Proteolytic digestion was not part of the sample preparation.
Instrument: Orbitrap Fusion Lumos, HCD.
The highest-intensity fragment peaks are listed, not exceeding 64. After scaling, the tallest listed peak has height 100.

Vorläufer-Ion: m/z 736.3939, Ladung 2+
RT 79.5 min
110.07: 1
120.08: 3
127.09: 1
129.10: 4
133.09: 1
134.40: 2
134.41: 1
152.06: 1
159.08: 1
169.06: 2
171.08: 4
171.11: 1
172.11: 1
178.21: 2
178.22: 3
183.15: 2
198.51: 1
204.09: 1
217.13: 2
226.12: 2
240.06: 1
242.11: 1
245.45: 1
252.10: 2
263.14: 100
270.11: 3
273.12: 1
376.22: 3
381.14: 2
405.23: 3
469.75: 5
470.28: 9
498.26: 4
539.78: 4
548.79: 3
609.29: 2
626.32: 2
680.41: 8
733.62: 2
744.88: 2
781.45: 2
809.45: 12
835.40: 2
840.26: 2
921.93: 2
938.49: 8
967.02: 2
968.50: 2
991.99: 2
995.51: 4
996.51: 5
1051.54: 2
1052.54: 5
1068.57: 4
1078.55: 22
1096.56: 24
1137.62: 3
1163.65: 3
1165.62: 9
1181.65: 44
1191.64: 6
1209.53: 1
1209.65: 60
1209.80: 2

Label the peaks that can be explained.
120.08 → immonium F
159.08 → internal GT
263.14 → y2
376.22 → y3
405.23 → b7++
469.75 → b8++
470.28 → b4
498.26 → b9++
539.78 → b10-H2O++
548.79 → b10++
680.41 → b6
781.45 → a7
809.45 → b7
938.49 → b8
995.51 → b9
996.51 → b9 iso1
1068.57 → a10
1078.55 → b10-H2O
1096.56 → b10
1181.65 → a11
1191.64 → b11-H2O
1209.65 → b11

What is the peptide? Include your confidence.
1) ERIAPLEEGTLPF (99%)